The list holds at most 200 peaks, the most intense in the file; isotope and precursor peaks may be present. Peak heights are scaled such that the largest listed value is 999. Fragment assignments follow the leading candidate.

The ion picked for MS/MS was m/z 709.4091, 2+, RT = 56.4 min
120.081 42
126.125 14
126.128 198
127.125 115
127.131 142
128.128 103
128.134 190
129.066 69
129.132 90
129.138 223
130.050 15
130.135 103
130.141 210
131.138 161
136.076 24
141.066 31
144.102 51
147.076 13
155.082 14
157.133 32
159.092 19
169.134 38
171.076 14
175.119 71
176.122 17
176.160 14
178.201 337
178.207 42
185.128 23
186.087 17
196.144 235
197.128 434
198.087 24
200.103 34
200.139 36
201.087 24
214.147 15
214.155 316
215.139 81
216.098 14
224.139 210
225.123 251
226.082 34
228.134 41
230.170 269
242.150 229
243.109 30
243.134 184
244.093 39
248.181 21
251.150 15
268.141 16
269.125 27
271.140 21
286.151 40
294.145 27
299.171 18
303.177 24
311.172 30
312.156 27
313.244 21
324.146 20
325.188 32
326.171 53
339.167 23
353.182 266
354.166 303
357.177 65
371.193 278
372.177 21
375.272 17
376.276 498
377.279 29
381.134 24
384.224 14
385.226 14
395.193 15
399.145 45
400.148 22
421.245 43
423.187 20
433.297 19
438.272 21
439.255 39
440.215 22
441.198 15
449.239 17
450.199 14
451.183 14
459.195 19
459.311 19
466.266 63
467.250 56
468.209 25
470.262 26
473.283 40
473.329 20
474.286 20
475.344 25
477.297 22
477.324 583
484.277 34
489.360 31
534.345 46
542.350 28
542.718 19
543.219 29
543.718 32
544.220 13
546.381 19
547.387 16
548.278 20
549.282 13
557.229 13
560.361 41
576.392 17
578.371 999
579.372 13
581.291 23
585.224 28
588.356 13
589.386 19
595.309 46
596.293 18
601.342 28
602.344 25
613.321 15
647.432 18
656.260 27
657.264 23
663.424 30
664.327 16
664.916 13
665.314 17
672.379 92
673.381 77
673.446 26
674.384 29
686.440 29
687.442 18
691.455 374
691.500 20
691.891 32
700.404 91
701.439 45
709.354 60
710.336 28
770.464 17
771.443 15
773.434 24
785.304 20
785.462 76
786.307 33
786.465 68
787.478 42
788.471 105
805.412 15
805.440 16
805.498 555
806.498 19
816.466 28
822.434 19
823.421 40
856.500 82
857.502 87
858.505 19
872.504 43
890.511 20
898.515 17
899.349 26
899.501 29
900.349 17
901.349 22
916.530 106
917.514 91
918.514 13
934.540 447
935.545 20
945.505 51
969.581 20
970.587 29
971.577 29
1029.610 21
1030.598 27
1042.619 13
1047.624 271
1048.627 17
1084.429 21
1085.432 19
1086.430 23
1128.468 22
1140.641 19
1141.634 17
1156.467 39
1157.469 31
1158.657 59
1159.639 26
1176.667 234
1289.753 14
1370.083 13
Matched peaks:
tag reporter: 126.125
tag reporter: 126.128
tag reporter: 127.125
tag reporter: 127.131
tag reporter: 128.128
tag reporter: 128.134
tag reporter: 129.132
tag reporter: 129.138
tag reporter: 130.135
tag reporter: 130.141
tag reporter: 131.138
internal LT-H2O: 197.128
internal NL-CO: 200.139
a2: 214.155
internal LT: 215.139
internal EN-CO: 216.098
b2-H2O: 224.139
b2-NH3: 225.123
internal EN-H2O: 226.082
internal NL: 228.134
whole tag: 230.170
b2: 242.150
internal LE: 243.134
internal EN: 244.093
internal LEN-H2O: 339.167
b3-H2O: 353.182
b3-NH3: 354.166
internal LEN: 357.177
b3: 371.193
internal ELE: 372.177
y1: 376.276
y1 M+1: 377.279
y2-H2O: 459.311
b4-H2O: 466.266
b4-NH3: 467.250
internal LENL: 470.262
y2: 477.324
b4: 484.277
y3-H2O: 560.361
y3: 578.371
y3 M+1: 579.372
b5-H2O: 595.309
b5-NH3: 596.293
b5: 613.321
y4-H2O: 673.446
y4: 691.455
precursor-H2O++: 700.404
y5-NH3: 788.471
y5: 805.498
y5 M+1: 806.498
b7-H2O: 822.434
b7-NH3: 823.421
y6-H2O: 916.530
y6-NH3: 917.514
y6-NH3 M+1: 918.514
y6: 934.540
y6 M+1: 935.545
y7-H2O: 1029.610
y7-NH3: 1030.598
y7: 1047.624
y7 M+1: 1048.627
y8-H2O: 1158.657
y8-NH3: 1159.639
y8: 1176.667
y9: 1289.753
Proposed sequence: QLELENLTTK[TMT6plex]
Estimated probability: 99%
Theoretical neutral mass: 1416.8027 Da | Matched intensity: 69% | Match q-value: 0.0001 | Protein match: Tyrosine-protein phosphatase non-receptor type 1 (Ptpn1, P35821) | Species: Mus musculus | Neutral mass: 1416.804 Da | Order not shown by the fragments: none

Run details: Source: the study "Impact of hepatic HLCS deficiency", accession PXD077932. Species sampled: Mus musculus. The sample: run type: fraction series; material: liver; genotype: Hlcs floxed; time: 24 h fasted; tmt mix: eGFP-injected control and iCre-injected Hlcs liver knockout; fraction: 17. Cleavage enzyme: trypsin. For these measurements the instrument was Orbitrap Fusion Lumos and fragmentation was done by HCD.